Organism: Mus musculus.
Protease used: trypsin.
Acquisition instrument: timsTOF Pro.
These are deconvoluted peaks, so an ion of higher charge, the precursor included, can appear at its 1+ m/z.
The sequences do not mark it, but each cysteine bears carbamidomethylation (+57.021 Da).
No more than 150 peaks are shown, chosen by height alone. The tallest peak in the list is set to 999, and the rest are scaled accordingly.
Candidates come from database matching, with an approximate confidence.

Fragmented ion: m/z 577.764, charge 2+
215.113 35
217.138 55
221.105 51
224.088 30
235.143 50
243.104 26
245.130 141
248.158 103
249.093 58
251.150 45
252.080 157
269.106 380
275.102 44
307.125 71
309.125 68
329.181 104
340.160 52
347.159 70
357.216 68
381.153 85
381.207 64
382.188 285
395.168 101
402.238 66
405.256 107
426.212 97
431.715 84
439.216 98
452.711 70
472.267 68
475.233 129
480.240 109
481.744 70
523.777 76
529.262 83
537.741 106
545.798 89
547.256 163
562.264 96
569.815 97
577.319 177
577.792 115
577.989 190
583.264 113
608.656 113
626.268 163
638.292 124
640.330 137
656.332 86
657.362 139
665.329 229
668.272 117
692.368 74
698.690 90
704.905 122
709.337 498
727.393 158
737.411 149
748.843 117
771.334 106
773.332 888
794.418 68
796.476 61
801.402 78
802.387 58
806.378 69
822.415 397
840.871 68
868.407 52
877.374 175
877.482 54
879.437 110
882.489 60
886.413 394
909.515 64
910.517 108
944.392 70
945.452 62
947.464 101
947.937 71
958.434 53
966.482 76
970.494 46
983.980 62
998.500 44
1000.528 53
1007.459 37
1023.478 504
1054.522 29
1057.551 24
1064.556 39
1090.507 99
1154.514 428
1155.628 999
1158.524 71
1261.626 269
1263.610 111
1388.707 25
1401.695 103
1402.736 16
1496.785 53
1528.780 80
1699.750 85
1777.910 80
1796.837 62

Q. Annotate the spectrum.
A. y5 626.268, y6 +F 773.332, y7 +I 886.413, y8 +H 1023.478, b2 +MH 269.106, b3 +I 382.188, b4 +F 529.262, b7 +SM(+15.99)N 877.374, y4-64 475.233, y5-64 562.264, y6-64 709.337, y7-64 822.415, y7-18 868.407, parent 1154.514

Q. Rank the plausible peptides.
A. MHIFSM(+15.99)NMK (95%)

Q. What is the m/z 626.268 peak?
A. m/z 626.268: y5, the last 5 residues (SMNMK), charge 1+.

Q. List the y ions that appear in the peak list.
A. y5, y6, y7 and y8.

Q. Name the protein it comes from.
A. SUMO-activating enzyme subunit 2 (Uba2, Q9Z1F9), residues 361 to 369.

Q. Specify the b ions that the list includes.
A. b2, b3, b4 and b7.